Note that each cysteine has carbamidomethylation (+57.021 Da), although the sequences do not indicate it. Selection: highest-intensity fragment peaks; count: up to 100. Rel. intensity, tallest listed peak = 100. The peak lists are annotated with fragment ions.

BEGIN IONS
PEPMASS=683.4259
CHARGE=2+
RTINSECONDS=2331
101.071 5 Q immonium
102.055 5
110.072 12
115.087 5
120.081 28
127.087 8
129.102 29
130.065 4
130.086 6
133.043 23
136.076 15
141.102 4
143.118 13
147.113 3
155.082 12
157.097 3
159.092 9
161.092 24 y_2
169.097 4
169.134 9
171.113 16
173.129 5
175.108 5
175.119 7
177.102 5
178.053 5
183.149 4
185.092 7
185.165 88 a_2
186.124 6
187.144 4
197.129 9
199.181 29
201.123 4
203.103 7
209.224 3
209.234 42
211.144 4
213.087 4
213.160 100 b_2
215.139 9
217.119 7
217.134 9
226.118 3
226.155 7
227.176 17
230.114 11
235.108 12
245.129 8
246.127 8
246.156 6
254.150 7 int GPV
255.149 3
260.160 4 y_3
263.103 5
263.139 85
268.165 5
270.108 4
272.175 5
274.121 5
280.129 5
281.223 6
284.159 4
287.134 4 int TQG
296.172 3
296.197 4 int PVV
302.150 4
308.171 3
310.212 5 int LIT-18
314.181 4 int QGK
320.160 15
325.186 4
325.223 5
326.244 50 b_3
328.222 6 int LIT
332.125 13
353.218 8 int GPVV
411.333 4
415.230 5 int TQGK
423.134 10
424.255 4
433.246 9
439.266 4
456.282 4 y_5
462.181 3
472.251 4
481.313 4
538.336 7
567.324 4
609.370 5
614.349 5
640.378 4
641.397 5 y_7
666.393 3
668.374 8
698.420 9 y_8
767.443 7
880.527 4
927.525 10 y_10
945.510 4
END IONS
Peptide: LVLITQGKGPVVAA
How sure: secure, 99%
Calculated mass: 1364.8391 Da | Precursor error: -1.4 ppm | Share of listed intensity explained: 32% | Bonds covered: 8 of 13 | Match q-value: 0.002 | Precursor neutral mass: 1364.837 Da | Order taken from the database: L1-V2, T5-Q6, K8-G9, P10-V11

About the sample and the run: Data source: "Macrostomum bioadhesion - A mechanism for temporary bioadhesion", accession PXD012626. The sample originates from Macrostomum lignano. The sample: strain: DV1. Peptides were generated by digestion with trypsin. The measurements used Q Exactive as the mass spectrometer and HCD for fragmentation.